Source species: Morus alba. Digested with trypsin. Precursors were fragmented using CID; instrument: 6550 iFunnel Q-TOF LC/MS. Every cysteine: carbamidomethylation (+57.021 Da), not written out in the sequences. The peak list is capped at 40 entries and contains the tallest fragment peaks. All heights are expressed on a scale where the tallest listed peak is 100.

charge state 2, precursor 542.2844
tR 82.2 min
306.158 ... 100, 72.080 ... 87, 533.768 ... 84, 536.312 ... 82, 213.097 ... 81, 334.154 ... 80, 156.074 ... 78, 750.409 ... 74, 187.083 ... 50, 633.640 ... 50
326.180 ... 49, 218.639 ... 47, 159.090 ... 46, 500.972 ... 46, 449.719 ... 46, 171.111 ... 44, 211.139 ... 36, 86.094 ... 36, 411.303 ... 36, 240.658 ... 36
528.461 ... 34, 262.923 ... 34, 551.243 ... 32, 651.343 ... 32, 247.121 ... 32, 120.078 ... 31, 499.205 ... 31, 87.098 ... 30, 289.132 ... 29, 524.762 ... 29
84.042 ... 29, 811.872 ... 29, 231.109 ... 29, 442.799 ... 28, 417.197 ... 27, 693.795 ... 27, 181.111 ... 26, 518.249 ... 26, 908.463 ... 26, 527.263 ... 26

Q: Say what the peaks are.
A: 156.074 [y1 +H], 213.097 [y2 +G], 326.180 [y3 +I], 536.312 [y5 +PI], 651.343 [y6 +D], 750.409 [y7 +V], 334.154 [b2 +WF], 306.158 [a2], 533.768 [parent-NH3 2+], 171.111 [int(IG)], 72.080 [imm. V], 86.094 [imm. L/I], 120.078 [imm. F], 159.090 [imm. W]

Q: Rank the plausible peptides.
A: WFVDPIIGH
ID confidence: almost certain
Alternative assignments: n/a

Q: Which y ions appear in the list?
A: y1, y2, y3, y5, y6 and y7.

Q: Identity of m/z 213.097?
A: The signal at m/z 213.097 is annotated y2: the last 2 residues (GH), charge 1+.

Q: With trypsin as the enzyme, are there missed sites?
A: It has none.